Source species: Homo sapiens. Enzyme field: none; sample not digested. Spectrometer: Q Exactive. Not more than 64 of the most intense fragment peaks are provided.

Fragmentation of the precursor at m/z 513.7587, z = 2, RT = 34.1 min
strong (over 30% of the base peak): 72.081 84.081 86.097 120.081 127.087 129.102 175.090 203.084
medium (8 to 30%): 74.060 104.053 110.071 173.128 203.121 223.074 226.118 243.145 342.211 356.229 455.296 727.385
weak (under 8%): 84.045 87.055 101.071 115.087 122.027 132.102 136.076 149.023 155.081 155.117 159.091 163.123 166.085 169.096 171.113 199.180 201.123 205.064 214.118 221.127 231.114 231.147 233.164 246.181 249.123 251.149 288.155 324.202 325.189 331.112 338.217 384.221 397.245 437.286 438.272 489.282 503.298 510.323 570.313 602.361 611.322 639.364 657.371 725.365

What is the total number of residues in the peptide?
A total of 9 residues.

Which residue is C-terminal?
It is cysteine (C).

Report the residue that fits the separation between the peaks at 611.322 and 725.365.
The peaks are 114.043 apart, matching asparagine (N) with residue mass 114.043.

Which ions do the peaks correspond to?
{"y1 +C": 122.03, "y2 +T": 223.07, "y5 +KIF": 611.32, "y6 +N": 725.37, "b2 +AM": 203.08, "b6": 657.37, "y2-H2O": 205.06, "b6-H2O": 639.36, "a2": 175.09, "internal VNK": 342.21, "internal NKI": 356.23, "internal VNKI": 455.30, "internal NKIF": 503.30, "V immonium": 72.08, "T immonium": 74.06, "K-NH3 immonium": 84.08, "L/I immonium": 86.10, "N immonium": 87.06, "M immonium": 104.05, "F immonium": 120.08}

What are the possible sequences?
AMVNKIFTC
Reliability: 0.99

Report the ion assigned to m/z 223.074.
m/z 223.074, ion y2, the last 2 residues (TC), charge 1+.

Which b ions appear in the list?
b2 and b6.

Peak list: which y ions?
y1, y2, y5 and y6.